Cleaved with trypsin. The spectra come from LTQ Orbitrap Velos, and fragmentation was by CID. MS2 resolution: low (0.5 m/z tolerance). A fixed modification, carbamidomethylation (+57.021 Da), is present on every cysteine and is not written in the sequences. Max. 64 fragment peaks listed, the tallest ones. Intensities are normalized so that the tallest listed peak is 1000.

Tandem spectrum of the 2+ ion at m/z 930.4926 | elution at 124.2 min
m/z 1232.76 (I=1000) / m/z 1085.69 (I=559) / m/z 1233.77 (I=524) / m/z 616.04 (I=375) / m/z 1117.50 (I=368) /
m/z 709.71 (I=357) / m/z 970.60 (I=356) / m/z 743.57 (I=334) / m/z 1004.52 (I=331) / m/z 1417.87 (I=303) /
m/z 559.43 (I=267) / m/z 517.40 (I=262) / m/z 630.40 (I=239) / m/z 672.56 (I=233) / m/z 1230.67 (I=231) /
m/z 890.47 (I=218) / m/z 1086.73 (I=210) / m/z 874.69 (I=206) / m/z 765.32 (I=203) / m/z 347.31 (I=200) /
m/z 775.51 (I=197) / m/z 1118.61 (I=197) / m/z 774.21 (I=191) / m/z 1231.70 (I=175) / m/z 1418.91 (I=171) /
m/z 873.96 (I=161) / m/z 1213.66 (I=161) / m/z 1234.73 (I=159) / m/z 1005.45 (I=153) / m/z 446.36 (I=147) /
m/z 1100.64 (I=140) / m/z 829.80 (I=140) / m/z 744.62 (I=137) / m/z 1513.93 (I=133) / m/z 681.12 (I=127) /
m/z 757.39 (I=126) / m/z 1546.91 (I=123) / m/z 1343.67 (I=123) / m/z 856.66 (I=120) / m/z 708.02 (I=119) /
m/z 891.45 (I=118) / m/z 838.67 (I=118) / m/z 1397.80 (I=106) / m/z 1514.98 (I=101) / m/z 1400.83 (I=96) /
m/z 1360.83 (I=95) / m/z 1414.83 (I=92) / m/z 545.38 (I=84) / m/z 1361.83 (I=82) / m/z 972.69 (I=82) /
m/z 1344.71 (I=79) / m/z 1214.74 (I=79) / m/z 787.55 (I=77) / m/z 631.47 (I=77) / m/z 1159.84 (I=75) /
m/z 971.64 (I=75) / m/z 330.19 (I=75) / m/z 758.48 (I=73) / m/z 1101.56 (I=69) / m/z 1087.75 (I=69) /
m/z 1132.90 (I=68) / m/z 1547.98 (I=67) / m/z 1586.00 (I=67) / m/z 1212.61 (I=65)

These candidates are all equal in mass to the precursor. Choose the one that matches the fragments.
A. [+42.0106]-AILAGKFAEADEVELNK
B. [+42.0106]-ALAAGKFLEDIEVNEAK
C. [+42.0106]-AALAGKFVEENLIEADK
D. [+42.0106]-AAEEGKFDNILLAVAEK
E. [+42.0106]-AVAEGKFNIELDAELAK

Final answer: D, [+42.0106]-AAEEGKFDNILLAVAEK. Matched b and y ions stand at 4 for A, 5 for B, 3 for C, 30 for D and 7 for E.

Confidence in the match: 99%
Ions assigned: 1232.76 is y(11) | 1085.69 is y(10) | 1233.77 is y(11) M+1 | 616.04 is b(11)^2+ | 1117.50 is b(10) | 709.71 is y(13)^2+ | 970.60 is y(9) | 743.57 is y(7) | 1004.52 is b(9) | 1417.87 is y(13) | 559.43 is b(10)^2+ | 517.40 is y(5) | 630.40 is y(6) | 1230.67 is b(11) | 890.47 is b(8) | 1086.73 is y(10) M+1 | 347.31 is y(3) | 775.51 is b(7) | 1118.61 is b(10) M+1 | 774.21 is y(14)^2+ | 1231.70 is b(11) M+1 | 1418.91 is y(13) M+1 | 873.96 is y(16)^2+ | 1213.66 is b(11)-17 | 1005.45 is b(9) M+1 | 446.36 is y(4) | 1100.64 is b(10)-17 | 744.62 is y(7) M+1 | 1513.93 is b(14) | 681.12 is y(12)^2+ | 757.39 is b(7)-18 | 1546.91 is y(14) | 1343.67 is b(12) | 856.66 is y(8) | 708.02 is b(13)^2+ | 891.45 is b(8) M+1 | 838.67 is y(15)^2+ or y(8)-18 | 1397.80 is b(13)-17 | 1514.98 is b(14) M+1 | 1400.83 is y(13)-17 | 1360.83 is y(12) | 1414.83 is b(13) | 1361.83 is y(12) M+1 | 1344.71 is b(12) M+1 | 631.47 is y(6) M+1 | 971.64 is y(9) M+1 | 330.19 is y(3)-17 | 1101.56 is b(10)-17 M+1 | 1547.98 is y(14) M+1 | 1212.61 is b(11)-18